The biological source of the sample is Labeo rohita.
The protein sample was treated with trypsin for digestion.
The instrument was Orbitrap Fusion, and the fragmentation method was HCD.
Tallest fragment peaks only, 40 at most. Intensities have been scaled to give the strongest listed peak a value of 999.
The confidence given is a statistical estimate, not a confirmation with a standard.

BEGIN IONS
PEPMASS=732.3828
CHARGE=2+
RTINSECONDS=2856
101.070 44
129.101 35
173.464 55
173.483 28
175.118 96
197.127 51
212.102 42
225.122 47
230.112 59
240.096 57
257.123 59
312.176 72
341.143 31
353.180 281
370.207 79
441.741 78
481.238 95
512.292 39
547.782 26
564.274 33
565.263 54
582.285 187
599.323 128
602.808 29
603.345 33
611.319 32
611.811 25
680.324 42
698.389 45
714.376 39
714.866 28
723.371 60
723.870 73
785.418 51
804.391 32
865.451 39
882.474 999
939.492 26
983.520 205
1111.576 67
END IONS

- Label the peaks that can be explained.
  y1+ at 175.118; y2+ at 312.176; y4+ at 512.292; y5+ at 599.323; y6+ at 698.389; y7+ at 785.418; y8+ at 882.474; y8++ at 441.741; y9+ at 983.520; y10+ at 1111.576; b2+ at 225.122; b3+ at 353.180; b4+ at 481.238; b5+ at 582.285; y10-NH3++ at 547.782; y11-H2O++ at 611.319; y11-NH3++ at 611.811; b5-H2O+ at 564.274; b5-NH3+ at 565.263; a2+ at 197.127; parent-H2O++ at 723.371; parent-NH3++ at 723.870; int(QT-H2O) at 212.102; int(QT) at 230.112; int(QQ) at 257.123; int(LQQ) at 370.207; imm(Q) at 101.070

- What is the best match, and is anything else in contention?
  (pyro)-QLQQTPSVSTVHR
Probability: 0.99
Other candidates: none close

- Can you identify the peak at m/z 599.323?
  The peak at m/z 599.323 belongs to y5+, i.e. the last 5 residues (STVHR), charge 1+.

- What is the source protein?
  Laminin subunit beta-2 (H4Q32_015818, A0ABQ8LGH3), residues 72 to 84.